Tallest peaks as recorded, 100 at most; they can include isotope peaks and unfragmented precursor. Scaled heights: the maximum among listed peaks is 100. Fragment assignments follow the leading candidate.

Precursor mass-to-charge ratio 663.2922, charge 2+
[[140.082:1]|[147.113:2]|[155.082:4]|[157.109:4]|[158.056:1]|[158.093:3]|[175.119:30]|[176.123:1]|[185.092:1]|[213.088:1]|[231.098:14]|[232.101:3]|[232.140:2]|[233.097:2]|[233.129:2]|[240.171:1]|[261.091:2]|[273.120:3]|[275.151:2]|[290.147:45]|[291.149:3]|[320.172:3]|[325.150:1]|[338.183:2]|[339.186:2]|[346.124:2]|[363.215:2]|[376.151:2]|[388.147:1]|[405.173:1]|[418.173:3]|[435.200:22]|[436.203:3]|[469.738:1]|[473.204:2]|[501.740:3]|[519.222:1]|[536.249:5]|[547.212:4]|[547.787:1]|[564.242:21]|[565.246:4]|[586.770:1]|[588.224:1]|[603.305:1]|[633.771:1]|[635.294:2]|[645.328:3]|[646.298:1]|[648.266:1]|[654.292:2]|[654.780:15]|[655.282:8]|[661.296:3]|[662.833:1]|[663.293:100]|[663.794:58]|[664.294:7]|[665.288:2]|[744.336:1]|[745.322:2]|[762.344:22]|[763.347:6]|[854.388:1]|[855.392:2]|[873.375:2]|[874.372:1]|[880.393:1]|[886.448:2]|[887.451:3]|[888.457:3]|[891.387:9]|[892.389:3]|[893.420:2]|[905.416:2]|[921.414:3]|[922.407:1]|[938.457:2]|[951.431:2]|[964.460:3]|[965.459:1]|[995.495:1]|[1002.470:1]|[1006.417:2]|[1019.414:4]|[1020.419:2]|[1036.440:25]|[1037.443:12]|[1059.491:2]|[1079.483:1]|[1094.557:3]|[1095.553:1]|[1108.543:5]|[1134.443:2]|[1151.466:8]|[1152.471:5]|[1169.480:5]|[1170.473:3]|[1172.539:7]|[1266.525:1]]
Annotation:
ion	m/z
y1 +R	175.119
y2 +D	290.147
y3 +D	405.173
y5 +PY	665.288
y6 +P	762.344
y7 +E	891.387
y8 +D	1006.417
y9 +Y	1169.480
b2 +RY	320.172
b3 +D	435.200
b4 +E	564.242
b5 +P	661.296
b7 +PY	921.414
b8 +D	1036.440
b9 +D	1151.466
y1-H2O	157.109
y1-NH3	158.093
y2-NH3	273.120
y3-NH3	388.147
y5-NH3	648.266
y6-H2O	744.336
y6-NH3	745.322
y7-H2O	873.375
b3-NH3	418.173
b4-NH3	547.212
b8-NH3	1019.414
b9-NH3	1134.443
a4	536.249
a7	893.420
parent-H2O^2	654.292
parent-NH3^2	654.780
parent^2	663.293
internal PYD	376.151
internal PPYD	473.204
y1 M+1	176.123
y2 M+1	291.149
b3 M+1	436.203
b4 M+1	565.246
parent-NH3^2 M+1	655.282
parent^2 M+1	663.794
parent^2 M+2	664.294
y6 M+1	763.347
y7-H2O M+1	874.372
y7 M+1	892.389
b8-NH3 M+1	1020.419
b8 M+1	1037.443
b9 M+1	1152.471
y9 M+1	1170.473
Top hit: RYDEPPYDDR, high, 99%
Backbone bonds with an ion: 8 of 9; Measured neutral mass: 1324.570 Da; Stretches of unproven order: P6-Y7

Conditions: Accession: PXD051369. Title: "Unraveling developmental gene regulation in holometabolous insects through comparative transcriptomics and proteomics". The sample analysed here came from Bombyx mori. Conditions of this sample: material: whole animal; time: pupa, day 3 post-pupation; stage: pupa. The enzyme used for digestion was trypsin. The measurements used Orbitrap Exploris 480 as the mass spectrometer and HCD for fragmentation.